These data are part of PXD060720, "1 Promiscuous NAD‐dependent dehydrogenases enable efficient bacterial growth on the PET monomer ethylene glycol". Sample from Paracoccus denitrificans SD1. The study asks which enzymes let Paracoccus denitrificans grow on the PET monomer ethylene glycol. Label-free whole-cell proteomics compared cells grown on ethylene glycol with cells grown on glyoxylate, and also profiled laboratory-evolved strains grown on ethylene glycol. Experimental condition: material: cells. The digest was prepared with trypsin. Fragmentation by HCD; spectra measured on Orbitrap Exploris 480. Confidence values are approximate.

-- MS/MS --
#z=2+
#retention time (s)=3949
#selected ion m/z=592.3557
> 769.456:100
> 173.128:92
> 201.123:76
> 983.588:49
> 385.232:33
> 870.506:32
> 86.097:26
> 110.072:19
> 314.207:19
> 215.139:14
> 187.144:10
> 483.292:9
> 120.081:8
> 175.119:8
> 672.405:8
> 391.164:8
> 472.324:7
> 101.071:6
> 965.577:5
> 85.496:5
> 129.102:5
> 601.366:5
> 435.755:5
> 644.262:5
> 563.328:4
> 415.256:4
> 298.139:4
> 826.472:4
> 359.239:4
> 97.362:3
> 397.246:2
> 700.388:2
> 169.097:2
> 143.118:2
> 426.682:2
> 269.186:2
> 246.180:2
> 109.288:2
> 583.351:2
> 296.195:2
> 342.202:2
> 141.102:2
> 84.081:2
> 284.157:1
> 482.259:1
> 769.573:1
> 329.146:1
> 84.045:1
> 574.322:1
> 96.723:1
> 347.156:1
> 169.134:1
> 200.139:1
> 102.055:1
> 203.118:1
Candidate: TVLTPAELALR
Probability correct: 99%
Runners-up: none found
Elemental formula: C53H94N14O16
Precursor error: -0.3 ppm
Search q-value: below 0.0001
From protein: Lipid A biosynthesis acyltransferase (Pden_1273, A1B1I4)
Species: Paracoccus denitrificans
Precursor neutral mass: 1182.697 Da
Residues whose order the peaks leave open: T1-V2, A9-L10
Fragment ions: 84.05 [immonium E-H2O]; 86.10 [immonium L/I]; 102.06 [immonium E]; 141.10 [internal PA-CO]; 169.10 [internal PA]; 173.13 [a2]; 175.12 [y1]; 187.14 [internal LT-CO]; 201.12 [b2]; 215.14 [internal LT]; 296.20 [b3-H2O]; 298.14 [internal PAE]; 314.21 [b3]; 359.24 [y3]; 385.23 [y7(2+)]; 397.25 [b4-H2O]; 415.26 [b4]; 435.76 [y8(2+)]; 472.32 [y4]; 482.26 [internal PAELA]; 483.29 [y9-H2O(2+)]; 583.35 [b6]; 601.37 [y5]; 672.41 [y6]; 769.46 [y7]; 870.51 [y8]; 965.58 [y9-H2O]; 983.59 [y9]